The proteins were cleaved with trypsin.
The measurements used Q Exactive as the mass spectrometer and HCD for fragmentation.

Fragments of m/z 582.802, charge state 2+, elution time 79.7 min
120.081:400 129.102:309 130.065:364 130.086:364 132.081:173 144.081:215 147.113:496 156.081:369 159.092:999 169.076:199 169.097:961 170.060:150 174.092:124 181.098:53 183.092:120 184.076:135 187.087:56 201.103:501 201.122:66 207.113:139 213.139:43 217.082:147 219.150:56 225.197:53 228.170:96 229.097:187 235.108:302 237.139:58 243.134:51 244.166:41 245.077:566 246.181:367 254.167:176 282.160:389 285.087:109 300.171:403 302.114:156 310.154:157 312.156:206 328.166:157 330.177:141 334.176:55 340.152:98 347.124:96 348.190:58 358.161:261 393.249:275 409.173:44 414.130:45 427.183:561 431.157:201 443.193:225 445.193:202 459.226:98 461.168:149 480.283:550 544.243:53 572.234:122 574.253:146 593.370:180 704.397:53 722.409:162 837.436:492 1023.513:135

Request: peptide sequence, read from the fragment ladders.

Neutral mass 1163.589 Da (precursor m/z 582.802, 2+).

Reading the y ions from the C-terminus, with water plus a proton (19.018) as the start:
y1 147.113: +128.095 = K
y2 246.181: +99.068 = V
y3 393.249: +147.068 = F
y4 480.283: +87.034 = S
y5 593.370: +113.087 = L/I
y6 722.409: +129.039 = E
y7 837.436: +115.027 = D
y8 1023.513: +186.077 = W
What is left from the last y ion to MH+: 141.08 = V with the terminal +42.01

The b ions, taken from the N-terminus, build up from a proton (1.007):
b(n) 328.166: +327.159 = an open gap
b(n) 443.193: +115.027 = D
b(n) 572.234: +129.041 = E

Result: [Acetyl]-VWDEISFVK, 1163.586 Da (calculated). Note that the steps do not separate L from I.

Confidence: very likely, 90%
Fragment matches:
120.08  Imm-F
129.10  y1-H2O+
130.09  y1-NH3+
147.11  y1+
159.09  Imm-W
228.17  y2-H2O+
246.18  y2+
300.17  a2+
310.15  b2-H2O+
328.17  b2+
334.18  internal-SFV
340.15  internal-DEI-H2O
348.19  internal-ISF
358.16  internal-DEI
393.25  y3+
431.16  internal-WDE
443.19  b3+
445.19  internal-DEIS
480.28  y4+
544.24  a4+
572.23  b4+
593.37  y5+
704.40  y6-H2O+
722.41  y6+
837.44  y7+
1023.51  y8+